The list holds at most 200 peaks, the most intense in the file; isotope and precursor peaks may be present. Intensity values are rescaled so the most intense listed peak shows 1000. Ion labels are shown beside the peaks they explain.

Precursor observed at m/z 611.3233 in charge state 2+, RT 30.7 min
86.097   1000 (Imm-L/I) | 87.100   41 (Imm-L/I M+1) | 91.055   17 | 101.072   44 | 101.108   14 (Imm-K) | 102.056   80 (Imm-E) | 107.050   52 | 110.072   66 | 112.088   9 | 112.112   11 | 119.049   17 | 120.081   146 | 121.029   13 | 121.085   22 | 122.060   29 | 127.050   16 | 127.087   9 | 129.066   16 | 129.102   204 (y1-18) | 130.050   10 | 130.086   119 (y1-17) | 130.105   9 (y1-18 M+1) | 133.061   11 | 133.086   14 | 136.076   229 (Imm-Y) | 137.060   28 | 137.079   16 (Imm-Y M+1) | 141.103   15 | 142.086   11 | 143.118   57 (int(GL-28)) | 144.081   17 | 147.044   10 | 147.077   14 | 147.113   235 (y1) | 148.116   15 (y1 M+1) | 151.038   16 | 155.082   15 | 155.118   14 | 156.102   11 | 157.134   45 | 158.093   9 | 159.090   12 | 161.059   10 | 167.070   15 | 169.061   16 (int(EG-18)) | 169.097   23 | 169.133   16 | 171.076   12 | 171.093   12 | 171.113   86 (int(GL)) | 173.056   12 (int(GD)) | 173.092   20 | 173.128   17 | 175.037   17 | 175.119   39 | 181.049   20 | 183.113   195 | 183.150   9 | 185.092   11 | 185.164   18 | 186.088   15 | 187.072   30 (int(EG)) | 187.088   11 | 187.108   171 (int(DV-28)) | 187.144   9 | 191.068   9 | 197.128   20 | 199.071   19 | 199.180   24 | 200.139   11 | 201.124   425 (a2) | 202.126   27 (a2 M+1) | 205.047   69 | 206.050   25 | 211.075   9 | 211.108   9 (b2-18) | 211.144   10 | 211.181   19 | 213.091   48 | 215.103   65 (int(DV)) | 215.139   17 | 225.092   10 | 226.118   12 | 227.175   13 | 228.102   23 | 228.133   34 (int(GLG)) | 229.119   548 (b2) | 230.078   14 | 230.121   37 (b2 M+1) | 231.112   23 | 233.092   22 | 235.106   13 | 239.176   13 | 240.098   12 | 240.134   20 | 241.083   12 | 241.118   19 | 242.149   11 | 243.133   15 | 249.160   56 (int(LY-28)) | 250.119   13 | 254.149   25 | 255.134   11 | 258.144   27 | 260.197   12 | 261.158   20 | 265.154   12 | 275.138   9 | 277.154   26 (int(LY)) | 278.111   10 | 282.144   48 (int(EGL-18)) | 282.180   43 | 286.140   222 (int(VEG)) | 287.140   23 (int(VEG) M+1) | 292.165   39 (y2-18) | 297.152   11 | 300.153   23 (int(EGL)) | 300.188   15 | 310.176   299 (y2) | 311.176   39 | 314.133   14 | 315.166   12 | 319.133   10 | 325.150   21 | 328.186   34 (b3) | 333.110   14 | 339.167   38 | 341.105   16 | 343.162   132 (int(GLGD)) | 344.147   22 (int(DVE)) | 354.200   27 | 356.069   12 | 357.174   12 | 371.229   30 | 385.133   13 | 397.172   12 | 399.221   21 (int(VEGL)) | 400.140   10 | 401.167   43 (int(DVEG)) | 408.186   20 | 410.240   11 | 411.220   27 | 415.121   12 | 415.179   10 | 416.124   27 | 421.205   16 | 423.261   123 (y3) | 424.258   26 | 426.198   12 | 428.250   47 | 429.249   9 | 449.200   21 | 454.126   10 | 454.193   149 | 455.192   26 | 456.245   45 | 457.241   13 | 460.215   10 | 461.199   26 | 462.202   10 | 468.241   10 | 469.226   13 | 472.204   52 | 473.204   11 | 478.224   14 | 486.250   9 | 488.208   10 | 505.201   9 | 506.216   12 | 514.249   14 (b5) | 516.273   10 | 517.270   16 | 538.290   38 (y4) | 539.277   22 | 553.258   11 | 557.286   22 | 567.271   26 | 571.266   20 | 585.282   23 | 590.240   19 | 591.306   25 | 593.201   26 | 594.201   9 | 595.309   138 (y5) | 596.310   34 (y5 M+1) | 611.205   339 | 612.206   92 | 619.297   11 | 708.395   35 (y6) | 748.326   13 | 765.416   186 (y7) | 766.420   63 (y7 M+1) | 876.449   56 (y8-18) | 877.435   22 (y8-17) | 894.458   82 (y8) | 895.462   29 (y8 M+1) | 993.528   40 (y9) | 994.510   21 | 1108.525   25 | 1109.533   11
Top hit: LDVEGLGDLYK (0.99)
Chemical formula: C55H88N12O19 | Theoretical neutral mass: 1220.6289 Da | Precursor mass error: +2.6 ppm | Backbone bonds with an ion: 9 of 10 | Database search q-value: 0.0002 | Source protein: ATP-dependent RNA helicase DBP10 (DBP10, Q12389) | Position in protein: 601-611 | Residues whose order the peaks leave open: L1-D2

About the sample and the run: Sampled organism(s): Saccharomyces cerevisiae. Sample details: strain: BY4741; material: anti-HA immunoprecipitate of cell lysate; genotype: rub1 deletion expressing HA-tagged P. falciparum NEDD8; treatment: anti-HA immunoprecipitation; medium: YPD; extract: in-gel tryptic digest. The proteins had been digested by trypsin. Recorded with HCD fragmentation (instrument: Q Exactive HF).